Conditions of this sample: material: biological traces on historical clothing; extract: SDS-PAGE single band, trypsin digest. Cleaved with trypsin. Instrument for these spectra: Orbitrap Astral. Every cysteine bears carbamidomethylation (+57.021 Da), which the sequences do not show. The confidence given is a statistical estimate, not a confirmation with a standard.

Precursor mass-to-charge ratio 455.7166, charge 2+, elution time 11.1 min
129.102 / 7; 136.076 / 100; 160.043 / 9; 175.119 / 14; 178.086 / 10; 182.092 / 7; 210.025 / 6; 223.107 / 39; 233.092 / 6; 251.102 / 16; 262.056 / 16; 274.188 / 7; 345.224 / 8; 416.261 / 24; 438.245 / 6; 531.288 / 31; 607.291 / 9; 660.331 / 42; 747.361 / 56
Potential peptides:
1. YSEDAAVR	99%
Matched intensity: 83%
Bond coverage: 7 of 7
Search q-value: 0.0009
Precursor neutral mass: 909.419 Da
Order not shown by the fragments: none
What each peak is: Y immonium = 136.08, y1 = 175.12, a2 = 223.11, b2-H2O = 233.09, b2 = 251.10, y2 = 274.19, y3 = 345.22, y4 = 416.26, y5 = 531.29, y6 = 660.33, y7 = 747.36